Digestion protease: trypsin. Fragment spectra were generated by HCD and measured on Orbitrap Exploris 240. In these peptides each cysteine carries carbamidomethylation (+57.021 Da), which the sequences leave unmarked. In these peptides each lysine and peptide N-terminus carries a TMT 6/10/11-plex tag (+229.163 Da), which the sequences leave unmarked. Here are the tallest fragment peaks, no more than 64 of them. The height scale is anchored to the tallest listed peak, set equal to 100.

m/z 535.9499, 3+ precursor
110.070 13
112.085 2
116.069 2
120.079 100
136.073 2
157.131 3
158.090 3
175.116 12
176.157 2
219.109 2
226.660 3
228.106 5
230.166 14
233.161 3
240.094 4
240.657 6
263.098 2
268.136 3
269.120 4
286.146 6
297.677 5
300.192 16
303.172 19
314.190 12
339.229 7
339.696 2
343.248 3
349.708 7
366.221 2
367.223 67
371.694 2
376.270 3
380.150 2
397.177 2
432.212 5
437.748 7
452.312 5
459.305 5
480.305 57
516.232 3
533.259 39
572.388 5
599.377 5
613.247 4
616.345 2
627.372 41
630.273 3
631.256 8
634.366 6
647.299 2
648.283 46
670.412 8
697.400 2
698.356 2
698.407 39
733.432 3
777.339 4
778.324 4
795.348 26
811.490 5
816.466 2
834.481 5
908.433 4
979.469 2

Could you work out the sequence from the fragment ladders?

The neutral mass is 1604.828 Da for the 3+ precursor at m/z 535.9499.

In the y series, reading runs from the C-terminus and begins at water plus a proton (19.018):
y1 175.116: +156.098 = R
y2 303.172: +128.056 = Q
y3 432.212: +129.040 = E
y4 533.259: +101.047 = T
y5 648.283: +115.024 = possibly D
y6 795.348: +147.065 = F
y7 908.433: +113.085 = L/I
y8 979.469: +71.036 = A
Taking the last y ion from MH+ leaves 626.37 = a gap of unknown composition

b series, read from the N-terminus, starting from a proton (1.007):
b1 367.223: +366.216 = H with the terminal +229.16
b2 480.305: +113.082 = L/I
b3 627.372: +147.067 = F
b4 698.407: +71.035 = A
b5 811.490: +113.083 = L/I

Putting the steps together: HLFALF[115.024 Da]TEQR. This is not a full sequence. Leu and Ile weigh the same, so both are written L.

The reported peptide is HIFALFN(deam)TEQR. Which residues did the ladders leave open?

The gap of 115.024 is N(deam), calculated 115.027.
Calculated mass 1604.851 Da; observed 1604.828 Da.

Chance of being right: 99%
Matched peaks: 110.070: imm H; 112.085: imm R-NH3; 120.079: imm F; 158.090: y1-NH3; 175.116: y1; 219.109: internal FA; 230.166: tag ion; 240.657: b2²⁺; 263.098: internal FN(deam); 286.146: y2-NH3; 303.172: y2; 314.190: b3²⁺; 339.229: a1; 349.708: b4²⁺; 367.223: b1; 432.212: y3; 452.312: a2; 480.305: b2; 516.232: y4-NH3; 533.259: y4; 599.377: a3; 627.372: b3; 630.273: y5-H2O; 631.256: y5-NH3; 648.283: y5; 670.412: a4; 698.407: b4; 777.339: y6-H2O; 778.324: y6-NH3; 795.348: y6; 811.490: b5; 908.433: y7; 979.469: y8